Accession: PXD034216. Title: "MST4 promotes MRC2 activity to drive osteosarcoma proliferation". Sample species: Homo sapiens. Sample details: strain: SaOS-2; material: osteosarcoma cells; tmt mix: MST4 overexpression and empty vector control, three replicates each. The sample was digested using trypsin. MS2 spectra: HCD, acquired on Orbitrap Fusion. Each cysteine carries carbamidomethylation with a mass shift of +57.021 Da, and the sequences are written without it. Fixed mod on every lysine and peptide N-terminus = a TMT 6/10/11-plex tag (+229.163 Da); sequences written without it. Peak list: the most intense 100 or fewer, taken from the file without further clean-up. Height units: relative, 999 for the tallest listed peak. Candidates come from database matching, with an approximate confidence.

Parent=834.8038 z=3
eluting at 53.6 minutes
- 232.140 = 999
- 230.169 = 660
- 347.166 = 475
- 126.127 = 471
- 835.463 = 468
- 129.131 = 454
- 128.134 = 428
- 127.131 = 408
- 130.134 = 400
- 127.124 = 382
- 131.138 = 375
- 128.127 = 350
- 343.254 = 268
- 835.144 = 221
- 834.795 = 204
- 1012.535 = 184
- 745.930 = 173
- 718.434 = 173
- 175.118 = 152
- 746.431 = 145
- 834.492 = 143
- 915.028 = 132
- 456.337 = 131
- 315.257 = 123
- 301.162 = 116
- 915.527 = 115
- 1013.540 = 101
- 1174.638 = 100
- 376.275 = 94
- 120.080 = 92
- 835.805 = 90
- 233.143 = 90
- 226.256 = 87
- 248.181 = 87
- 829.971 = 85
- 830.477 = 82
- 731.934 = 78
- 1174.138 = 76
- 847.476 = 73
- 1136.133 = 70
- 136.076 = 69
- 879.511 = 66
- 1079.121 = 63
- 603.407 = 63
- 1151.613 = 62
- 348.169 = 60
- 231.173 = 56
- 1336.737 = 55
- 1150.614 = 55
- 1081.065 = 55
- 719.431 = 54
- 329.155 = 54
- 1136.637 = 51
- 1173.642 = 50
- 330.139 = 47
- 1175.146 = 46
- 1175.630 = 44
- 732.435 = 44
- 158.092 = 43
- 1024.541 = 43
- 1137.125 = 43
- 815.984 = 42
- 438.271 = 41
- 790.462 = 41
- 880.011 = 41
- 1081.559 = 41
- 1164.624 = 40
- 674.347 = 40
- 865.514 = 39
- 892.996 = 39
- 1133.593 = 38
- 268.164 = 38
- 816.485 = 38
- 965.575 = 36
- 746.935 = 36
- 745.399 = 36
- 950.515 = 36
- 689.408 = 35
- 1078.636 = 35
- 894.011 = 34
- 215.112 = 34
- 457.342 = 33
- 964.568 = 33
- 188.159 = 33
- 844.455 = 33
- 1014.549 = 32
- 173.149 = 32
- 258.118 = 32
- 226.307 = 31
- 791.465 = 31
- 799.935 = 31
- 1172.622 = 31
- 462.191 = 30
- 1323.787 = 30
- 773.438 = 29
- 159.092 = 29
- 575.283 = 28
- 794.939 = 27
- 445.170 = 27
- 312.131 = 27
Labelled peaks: y2 232.140, cleaved tag 230.169, y3 347.166, reporter ion 126.127, reporter ion 129.131, reporter ion 128.134, reporter ion 127.131, reporter ion 130.134, reporter ion 127.124, reporter ion 131.138, reporter ion 128.127, b1 343.254, y10 1012.535, b9^2 745.930, b4 718.434, y1 175.118, b9^2 M+1 746.431, b13^2 915.028, b2 456.337, a1 315.257, b13^2 M+1 915.527, y10 M+1 1013.540, imm(F) 120.080, y2 M+1 233.143, b11^2 829.971, b11^2 M+1 830.477, b5 847.476, b17^2 1136.133, b12^2 879.511, b3 603.407, y3 M+1 348.169, cleaved tag M+1 231.173, b4 M+1 719.431, y3-H2O 329.155, b17^2 M+1 1136.637, y3-NH3 330.139, y1-NH3 158.092, internal PAVAV 438.271, b12^2 M+1 880.011, b18^2 1164.624, y6 674.347, y15^2 892.996, b8 1133.593, internal PAV 268.164, b9^2 M+2 746.935, y7 745.399, y16^2 950.515, b16^2 1078.636, y2-NH3 215.112, b2 M+1 457.342, b14^2 964.568, y8 844.455, y10 M+2 1014.549, y4 462.191, y5 575.283, y4-NH3 445.170
Top hit: LLFDETQGKPAVAVIDN(deam)GR [confident, 99%]
Molecular formula: C106[13C]8H186N26[15N]2O34
Calculated monoisotopic mass: 2501.3895 Da
Bonds covered: 15 of 18
Order not shown by the fragments: T6-G8, P10-A11